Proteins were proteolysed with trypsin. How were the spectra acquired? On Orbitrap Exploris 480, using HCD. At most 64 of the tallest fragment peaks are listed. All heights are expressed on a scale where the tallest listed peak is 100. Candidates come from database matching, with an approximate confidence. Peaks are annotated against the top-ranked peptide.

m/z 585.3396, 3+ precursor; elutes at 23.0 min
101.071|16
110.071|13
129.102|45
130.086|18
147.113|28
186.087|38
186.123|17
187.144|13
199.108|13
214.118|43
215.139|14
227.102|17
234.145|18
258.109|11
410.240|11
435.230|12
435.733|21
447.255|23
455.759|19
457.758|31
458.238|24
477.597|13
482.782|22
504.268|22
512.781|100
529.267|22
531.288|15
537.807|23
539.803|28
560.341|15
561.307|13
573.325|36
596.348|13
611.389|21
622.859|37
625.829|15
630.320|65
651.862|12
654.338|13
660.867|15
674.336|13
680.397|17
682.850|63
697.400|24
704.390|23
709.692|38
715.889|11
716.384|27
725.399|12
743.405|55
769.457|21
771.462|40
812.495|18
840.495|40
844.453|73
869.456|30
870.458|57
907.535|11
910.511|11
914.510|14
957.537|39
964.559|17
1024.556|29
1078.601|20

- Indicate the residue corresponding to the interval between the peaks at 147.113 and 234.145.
  For a gap of 87.032, the match is serine (S), with residue mass 87.032.

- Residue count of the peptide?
  16 residues in total.

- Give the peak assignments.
  147.11 is y1 +K; 234.15 is y2 +S; 680.40 is y6; 914.51 is y8 +PH; 457.76 is y8++; 611.39 is b5; 769.46 is b7 +TG; 840.50 is b8 +A; 537.81 is b10++ +PH; 573.33 is b11++ +A; 622.86 is b12++ +V; 704.39 is b13++ +Y; 129.10 is y1-H2O; 130.09 is y1-NH3; 1024.56 is y10-H2O; 512.78 is y10-H2O++; 812.50 is a8; 110.07 is H immonium

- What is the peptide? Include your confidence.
  RIILDTGAPHAVYISK
Probability correct: 99%
Also possible: none close
Probably co-isolated: KAVRPTEQNPEGGIQEINGPIHISNVK (5+, m/z 585.92): 447.26 is y4; 560.34 is y5; 697.40 is y6; 907.54 is y8; 910.51 is b8; 964.56 is y9; 1078.60 is y10